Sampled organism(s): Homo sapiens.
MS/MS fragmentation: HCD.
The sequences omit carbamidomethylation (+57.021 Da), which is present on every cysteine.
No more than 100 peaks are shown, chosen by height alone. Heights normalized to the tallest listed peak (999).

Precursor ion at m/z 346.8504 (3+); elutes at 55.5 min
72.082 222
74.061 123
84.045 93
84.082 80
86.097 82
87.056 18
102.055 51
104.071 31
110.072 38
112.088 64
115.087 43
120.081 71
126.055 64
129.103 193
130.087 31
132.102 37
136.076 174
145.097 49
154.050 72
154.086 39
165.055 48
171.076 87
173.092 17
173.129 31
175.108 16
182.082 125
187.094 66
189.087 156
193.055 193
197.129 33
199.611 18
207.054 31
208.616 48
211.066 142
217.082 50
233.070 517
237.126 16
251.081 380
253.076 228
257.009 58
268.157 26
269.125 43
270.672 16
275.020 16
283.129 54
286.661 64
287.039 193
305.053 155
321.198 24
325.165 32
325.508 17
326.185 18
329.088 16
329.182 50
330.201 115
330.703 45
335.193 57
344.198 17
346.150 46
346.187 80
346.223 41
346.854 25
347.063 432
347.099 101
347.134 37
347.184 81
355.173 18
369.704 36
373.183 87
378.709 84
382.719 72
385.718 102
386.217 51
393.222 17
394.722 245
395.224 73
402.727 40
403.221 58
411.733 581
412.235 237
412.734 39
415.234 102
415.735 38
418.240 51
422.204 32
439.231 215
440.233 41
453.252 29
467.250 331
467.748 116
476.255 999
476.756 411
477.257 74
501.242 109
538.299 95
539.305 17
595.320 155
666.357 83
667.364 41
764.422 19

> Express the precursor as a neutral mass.
First m/z − 1.00728, then × 3: 1037.529 Da.

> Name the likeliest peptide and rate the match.
1) SERAGVRTY (0.99)

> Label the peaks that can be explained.
72.082 = immonium V; 74.061 = immonium T; 84.045 = immonium E-H2O; 102.055 = immonium E; 112.088 = immonium R-NH3; 136.076 = immonium Y; 182.082 = y1; 187.094 = b3++; 189.087 = a2; 217.082 = b2; 283.129 = y2; 325.165 = y6-NH3++; 355.173 = b3-H2O; 369.704 = b7-H2O++; 373.183 = b3; 378.709 = b7++; 402.727 = y7-H2O++; 403.221 = y7-NH3++; 411.733 = y7++; 412.235 = y7++ 13C; 412.734 = y7++ 13C2; 422.204 = y3-NH3; 439.231 = y3; 440.233 = y3 13C; 467.250 = y8-H2O++; 467.748 = y8-H2O++ 13C; 476.255 = y8++; 476.756 = y8++ 13C; 477.257 = y8++ 13C2; 501.242 = b5; 538.299 = y4; 539.305 = y4 13C; 595.320 = y5; 666.357 = y6; 667.364 = y6 13C

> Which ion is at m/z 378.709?
The peak at m/z 378.709 is b7++: the first 7 residues (SERAGVR), charge 2+.

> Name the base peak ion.
Ion: y8++. m/z: 476.255. Corresponds to the last 8 residues (ERAGVRTY), charge 2+.

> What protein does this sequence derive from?
E3 ubiquitin-protein ligase RLIM (RLIM, Q9NVW2), residues 370 to 378.

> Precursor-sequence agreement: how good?
m/z calculated: 346.8491. Resulting error: +3.8 ppm.